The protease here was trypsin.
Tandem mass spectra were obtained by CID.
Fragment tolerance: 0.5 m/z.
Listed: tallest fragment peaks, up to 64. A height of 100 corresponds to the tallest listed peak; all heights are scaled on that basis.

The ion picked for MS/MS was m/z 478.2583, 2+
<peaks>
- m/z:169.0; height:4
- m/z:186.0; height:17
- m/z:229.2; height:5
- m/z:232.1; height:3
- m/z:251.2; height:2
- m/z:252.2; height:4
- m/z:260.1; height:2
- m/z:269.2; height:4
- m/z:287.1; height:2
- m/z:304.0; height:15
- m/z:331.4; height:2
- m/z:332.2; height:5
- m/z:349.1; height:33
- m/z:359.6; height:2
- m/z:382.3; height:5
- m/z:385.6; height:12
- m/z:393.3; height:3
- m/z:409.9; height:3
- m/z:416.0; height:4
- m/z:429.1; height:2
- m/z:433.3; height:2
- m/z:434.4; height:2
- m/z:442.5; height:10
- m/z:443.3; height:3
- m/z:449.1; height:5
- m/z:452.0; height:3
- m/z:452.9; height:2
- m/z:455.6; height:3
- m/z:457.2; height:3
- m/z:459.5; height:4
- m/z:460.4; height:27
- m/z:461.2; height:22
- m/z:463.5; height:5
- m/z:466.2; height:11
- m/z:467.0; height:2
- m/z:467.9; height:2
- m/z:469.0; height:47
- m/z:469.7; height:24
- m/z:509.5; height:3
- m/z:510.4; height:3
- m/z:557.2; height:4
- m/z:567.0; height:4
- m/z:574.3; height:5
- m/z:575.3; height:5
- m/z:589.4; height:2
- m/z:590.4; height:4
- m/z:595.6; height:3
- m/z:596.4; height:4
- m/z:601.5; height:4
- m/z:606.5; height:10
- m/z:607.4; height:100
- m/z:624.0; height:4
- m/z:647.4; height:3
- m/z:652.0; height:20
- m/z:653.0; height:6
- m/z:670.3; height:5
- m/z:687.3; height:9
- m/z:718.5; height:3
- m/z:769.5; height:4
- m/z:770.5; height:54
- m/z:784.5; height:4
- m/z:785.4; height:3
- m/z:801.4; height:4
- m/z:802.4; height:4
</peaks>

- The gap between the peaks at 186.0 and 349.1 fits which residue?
  Here the gap is 163.1, a match for tyrosine (Y) with its residue mass of 163.1.

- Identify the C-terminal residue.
  Lysine [K].

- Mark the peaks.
  269.2 -> y2, 382.3 -> y3, 510.4 -> y4, 607.4 -> y5, 770.5 -> y6, 385.6 -> y6++, 186.0 -> b2, 349.1 -> b3, 574.3 -> b5, 687.3 -> b6, 801.4 -> b7, 251.2 -> y2-H2O, 252.2 -> y2-NH3, 590.4 -> y5-NH3, 169.0 -> b2-NH3, 332.2 -> b3-NH3, 557.2 -> b5-NH3, 670.3 -> b6-NH3, 784.5 -> b7-NH3, 469.0 -> precursor-H2O++

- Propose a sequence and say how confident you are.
  ANYPQLNK(+8)
Certainty: 99%

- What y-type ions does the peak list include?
  y2, y3, y4, y5 and y6.

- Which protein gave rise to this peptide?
  Putative peptidyl-prolyl cis-trans isomerase (SAV0954, Q99VD4), residues 2 to 9.